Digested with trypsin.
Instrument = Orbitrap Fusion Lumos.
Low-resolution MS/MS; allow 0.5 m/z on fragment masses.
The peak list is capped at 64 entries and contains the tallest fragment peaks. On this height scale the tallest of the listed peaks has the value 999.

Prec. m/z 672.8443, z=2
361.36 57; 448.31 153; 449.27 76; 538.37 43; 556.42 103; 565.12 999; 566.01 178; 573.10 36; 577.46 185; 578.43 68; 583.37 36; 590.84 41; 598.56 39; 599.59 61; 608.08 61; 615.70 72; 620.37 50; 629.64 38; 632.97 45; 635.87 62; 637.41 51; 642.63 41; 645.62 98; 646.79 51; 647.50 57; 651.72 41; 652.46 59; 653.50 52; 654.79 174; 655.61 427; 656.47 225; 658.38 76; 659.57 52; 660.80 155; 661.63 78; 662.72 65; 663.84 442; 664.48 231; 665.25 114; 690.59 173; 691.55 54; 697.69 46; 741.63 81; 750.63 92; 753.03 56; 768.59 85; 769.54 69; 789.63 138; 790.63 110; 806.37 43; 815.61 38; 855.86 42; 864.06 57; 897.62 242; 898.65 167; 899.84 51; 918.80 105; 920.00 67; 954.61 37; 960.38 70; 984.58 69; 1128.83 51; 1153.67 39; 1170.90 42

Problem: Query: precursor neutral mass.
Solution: (m/z − 1.00728) × 2 = 1343.674 Da.

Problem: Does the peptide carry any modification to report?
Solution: Nope.

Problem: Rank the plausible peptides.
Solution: DTPLEVLESWR
ID confidence: 0.99

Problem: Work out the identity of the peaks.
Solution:
* 361.36 = y2
* 448.31 = y3
* 538.37 = b5-H2O
* 556.42 = b5
* 565.12 = y9²⁺
* 577.46 = y4
* 578.43 = y4+i
* 637.41 = b6-H2O
* 655.61 = b6
* 656.47 = b6+i
* 663.84 = parent-H2O²⁺
* 690.59 = y5
* 691.55 = y5+i
* 750.63 = b7-H2O
* 768.59 = b7
* 789.63 = y6
* 897.62 = b8
* 898.65 = b8+i
* 918.80 = y7
* 984.58 = b9
* 1128.83 = y9

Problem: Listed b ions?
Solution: b5, b6, b7, b8 and b9.